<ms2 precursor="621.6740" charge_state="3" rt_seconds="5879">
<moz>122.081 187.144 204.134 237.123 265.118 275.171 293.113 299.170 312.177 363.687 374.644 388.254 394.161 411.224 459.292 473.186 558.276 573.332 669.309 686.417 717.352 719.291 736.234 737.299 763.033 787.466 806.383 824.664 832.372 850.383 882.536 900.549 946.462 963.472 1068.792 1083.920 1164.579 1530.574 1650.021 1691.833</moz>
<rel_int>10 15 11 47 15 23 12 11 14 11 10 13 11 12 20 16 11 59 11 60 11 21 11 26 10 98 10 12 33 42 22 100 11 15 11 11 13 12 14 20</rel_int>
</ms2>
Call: TYELDDLILTLNALAGK
Probability correct: 99%
Modifications: none
Calculated mass: 1862.0037 Da
Mass error: -1.9 ppm
Intensity explained: 73%
Cleavages seen: 12 of 16
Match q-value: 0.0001
Species: Staphylococcus aureus
Precursor neutral mass: 1862.000 Da
Residues whose order the peaks leave open: T1-Y2, L4-D6, G16-K17
Annotation:
y2 204.134
y3 275.171
y4 388.254
y5 459.292
y6 573.332
y7 686.417
y8 787.466
y9 900.549
b2 265.118
b3 394.161
b6 737.299
b7 850.383
b8 963.472
y9-H2O 882.536
b6-H2O 719.291
b7-H2O 832.372
a2 237.123
int(YE) 293.113
int(LNA) 299.170
int(ELDD) 473.186

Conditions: The sample was taken from Staphylococcus aureus. The sample: extract: insoluble protein fraction, trypsin digest. Enzyme: trypsin. Instrument used: Q Exactive.